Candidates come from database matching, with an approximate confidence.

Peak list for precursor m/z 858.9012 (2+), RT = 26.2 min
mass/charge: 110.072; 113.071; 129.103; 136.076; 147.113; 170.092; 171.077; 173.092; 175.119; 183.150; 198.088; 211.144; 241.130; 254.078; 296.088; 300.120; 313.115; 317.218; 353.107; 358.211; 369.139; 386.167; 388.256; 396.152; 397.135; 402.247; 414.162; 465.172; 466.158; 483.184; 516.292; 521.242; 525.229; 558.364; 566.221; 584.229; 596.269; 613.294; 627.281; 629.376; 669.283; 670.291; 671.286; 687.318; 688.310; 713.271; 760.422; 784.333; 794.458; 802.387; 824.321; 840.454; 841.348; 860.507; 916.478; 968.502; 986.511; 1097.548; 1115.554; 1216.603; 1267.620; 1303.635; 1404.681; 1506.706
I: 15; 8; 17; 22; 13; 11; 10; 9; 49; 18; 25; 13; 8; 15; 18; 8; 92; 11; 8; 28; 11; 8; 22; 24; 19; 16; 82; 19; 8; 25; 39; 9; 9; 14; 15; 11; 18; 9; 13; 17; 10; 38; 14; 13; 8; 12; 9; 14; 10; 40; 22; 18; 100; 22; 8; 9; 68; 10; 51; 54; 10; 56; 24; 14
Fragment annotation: 175.119 [y1+]; 402.247 [y3+]; 516.292 [y4+]; 629.376 [y5+]; 760.422 [y6+]; 986.511 [y8+]; 1115.554 [y9+]; 1216.603 [y10+]; 1303.635 [y11+]; 1404.681 [y12+]; 198.088 [b2+]; 313.115 [b3+]; 414.162 [b4+]; 968.502 [y8-H2O+]; 1097.548 [y9-H2O+]; 296.088 [b3-NH3+]; 396.152 [b4-H2O+]; 397.135 [b4-NH3+]; 483.184 [b5-H2O+]; 584.229 [b6-H2O+]; 713.271 [b7-H2O+]; 113.071 [a1+]; 170.092 [a2+]; 386.167 [a4+]
Interpretation: [Delta:H(2)C(2)]-NGDTSTEEPMLNVQR, fairly confident
Theoretical neutral mass: 1715.7785 Da
Intensity explained: 52%
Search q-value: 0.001
Protein: Small ribosomal subunit protein mS34 (MRPS34, P82930)
Location: 181-195
Taxon: Homo sapiens
Stretches of unproven order: N1-G2, E8-P9, V13-Q14

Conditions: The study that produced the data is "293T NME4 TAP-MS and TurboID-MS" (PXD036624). Sample species: Homo sapiens. Sample details: strain: HEK293T; material: cells; treatment: bait: NME4. For digestion, trypsin was used. Which instrument and fragmentation? Q Exactive HF and HCD.